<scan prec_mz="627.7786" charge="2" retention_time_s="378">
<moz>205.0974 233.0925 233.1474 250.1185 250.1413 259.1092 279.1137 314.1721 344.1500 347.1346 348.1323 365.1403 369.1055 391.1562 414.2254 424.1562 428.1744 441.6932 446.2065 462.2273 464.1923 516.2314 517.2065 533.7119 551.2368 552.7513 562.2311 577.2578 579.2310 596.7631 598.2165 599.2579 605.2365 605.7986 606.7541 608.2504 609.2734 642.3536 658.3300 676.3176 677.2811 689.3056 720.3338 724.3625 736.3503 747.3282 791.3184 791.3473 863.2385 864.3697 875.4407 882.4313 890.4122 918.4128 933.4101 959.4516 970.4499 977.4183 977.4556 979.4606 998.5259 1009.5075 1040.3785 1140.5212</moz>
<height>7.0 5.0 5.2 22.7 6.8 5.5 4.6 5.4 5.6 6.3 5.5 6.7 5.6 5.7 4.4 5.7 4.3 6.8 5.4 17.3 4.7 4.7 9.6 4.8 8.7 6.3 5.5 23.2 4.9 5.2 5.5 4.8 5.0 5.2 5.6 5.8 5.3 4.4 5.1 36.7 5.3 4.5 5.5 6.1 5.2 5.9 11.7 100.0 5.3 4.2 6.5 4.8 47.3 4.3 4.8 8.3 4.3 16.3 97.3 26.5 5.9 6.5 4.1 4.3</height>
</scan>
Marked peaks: [(250.1185, "a2"), (344.1500, "y3-NH3"), (347.1346, "b3-H2O"), (365.1403, "b3"), (446.2065, "b4-H2O"), (462.2273, "y4"), (577.2578, "y5"), (579.2310, "b5"), (676.3176, "y6"), (791.3473, "y7"), (890.4122, "y8"), (959.4516, "y9-H2O"), (977.4556, "y9"), (1140.5212, "y10")]
Proposed peptide: (+57.02)-GYSVDVDTEGR
Match probability: 85%
Modifications: carbamidomethylation on the N-terminus
Precursor mass error: -7.8 ppm
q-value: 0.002
Protein: Serine/threonine-protein kinase 31 (Stk31, Q99MW1)
Residues: 760-770
Species: Mus musculus
Measured neutral mass: 1253.543 Da
Stretches of unproven order: T8-R11

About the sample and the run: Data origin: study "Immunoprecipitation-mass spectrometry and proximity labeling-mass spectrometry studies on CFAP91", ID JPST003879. The sample was prepared from Mus musculus. Sample conditions: method: nanoLC-MS/MS, timsTOF Pro. Digestion protease: trypsin.